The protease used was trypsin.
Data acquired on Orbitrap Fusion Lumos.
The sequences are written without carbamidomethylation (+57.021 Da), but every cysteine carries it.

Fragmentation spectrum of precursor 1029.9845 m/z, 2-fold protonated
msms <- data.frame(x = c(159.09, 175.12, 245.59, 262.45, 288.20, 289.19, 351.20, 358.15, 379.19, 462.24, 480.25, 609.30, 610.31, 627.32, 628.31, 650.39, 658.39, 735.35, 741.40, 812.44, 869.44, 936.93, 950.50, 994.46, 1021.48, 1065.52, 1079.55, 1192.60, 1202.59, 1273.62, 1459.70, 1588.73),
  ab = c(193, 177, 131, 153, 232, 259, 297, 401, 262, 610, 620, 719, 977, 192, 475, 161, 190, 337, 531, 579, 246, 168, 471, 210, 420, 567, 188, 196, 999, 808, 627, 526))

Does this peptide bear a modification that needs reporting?
Nope.

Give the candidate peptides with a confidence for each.
WGNIEWAHDYELQELR
Assignment confidence: high

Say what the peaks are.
{"159.09": "Imm-W", "175.12": "y1", "288.20": "y2", "358.15": "b3", "628.31": "y10-H2O++", "658.39": "y5", "936.93": "y15++", "950.50": "y7", "994.46": "b8", "1021.48": "p-NH3++", "1065.52": "y8", "1202.59": "y9", "1273.62": "y10", "1459.70": "y11", "1588.73": "y12"}

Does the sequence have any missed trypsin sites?
No site was missed.

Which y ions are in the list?
y1, y2, y5, y7, y8, y9, y10, y11, y12 and y15.